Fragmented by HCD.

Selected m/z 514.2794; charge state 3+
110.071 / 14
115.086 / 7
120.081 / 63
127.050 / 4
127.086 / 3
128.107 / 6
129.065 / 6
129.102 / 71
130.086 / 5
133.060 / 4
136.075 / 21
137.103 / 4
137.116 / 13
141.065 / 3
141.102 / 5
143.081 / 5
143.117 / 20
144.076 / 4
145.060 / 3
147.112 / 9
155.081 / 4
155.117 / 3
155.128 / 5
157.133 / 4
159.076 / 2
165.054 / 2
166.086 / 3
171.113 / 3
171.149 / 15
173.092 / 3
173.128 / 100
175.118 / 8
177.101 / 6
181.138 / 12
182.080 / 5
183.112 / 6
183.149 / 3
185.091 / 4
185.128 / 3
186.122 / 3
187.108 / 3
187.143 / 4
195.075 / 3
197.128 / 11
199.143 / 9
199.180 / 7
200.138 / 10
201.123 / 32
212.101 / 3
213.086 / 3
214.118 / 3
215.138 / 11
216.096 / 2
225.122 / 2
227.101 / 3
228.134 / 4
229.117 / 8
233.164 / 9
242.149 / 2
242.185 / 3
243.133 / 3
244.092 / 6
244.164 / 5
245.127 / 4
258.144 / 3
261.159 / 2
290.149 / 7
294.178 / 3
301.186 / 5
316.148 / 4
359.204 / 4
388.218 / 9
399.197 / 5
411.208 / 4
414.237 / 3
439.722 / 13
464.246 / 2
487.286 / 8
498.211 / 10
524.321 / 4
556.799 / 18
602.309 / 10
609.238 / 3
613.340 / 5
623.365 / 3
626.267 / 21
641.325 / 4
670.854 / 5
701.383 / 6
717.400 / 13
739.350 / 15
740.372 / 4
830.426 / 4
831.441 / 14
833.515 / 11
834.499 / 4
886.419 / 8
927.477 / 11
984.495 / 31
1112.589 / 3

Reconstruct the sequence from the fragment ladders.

With m/z 514.2794 and charge 3+, the precursor has a neutral mass of 1539.816 Da.

y series, read from the C-terminus, starting from water plus a proton (19.018):
y1 147.112: +128.094 = K
y2 244.164: +97.052 = P
y3 301.186: +57.022 = G
y4 388.218: +87.032 = S
y5 487.286: +99.068 = V
y6 602.309: +115.023 = D
y7 701.383: +99.074 = V
y8 830.426: +129.043 = E
y9 927.477: +97.051 = P
y10 984.495: +57.018 = G
y11 1112.589: +128.094 = K
Intact peptide (MH+) less the final y ion: 428.23 = residues left unassigned

b series from the N-terminal end, starting value H+ (1.007):
b2 201.123: +200.116 = a gap that could be L/I + S, or T + V
b3 316.148: +115.025 = D

Given the precursor mass, the b ion at 316.148 and the y ion at 1112.589 break bonds that are 113.09 apart: L/I

Result: [200.116 Da]DLKGPEVDVSGPK, incomplete where a mass is shown. I and L are not distinguished.

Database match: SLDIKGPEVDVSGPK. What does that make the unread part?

200.116 Da is SL, whose residues add up to 200.116.
The whole peptide comes to 1539.814 Da, against 1539.816 measured.

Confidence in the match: 99%
Peak annotations: y(1)-H2O = 129.102, y(1)-NH3 = 130.086, y(1) = 147.112, a(2) = 173.128, b(2)-H2O = 183.112, b(2) = 201.123, y(2) = 244.164, y(3) = 301.186, b(3) = 316.148, y(4) = 388.218, y(9)++ = 464.246, y(5) = 487.286, y(11)++ = 556.799, y(6) = 602.309, y(12)++ = 613.340, y(13)++ = 670.854, y(7) = 701.383, y(8) = 830.426, y(9) = 927.477, y(10) = 984.495, y(11) = 1112.589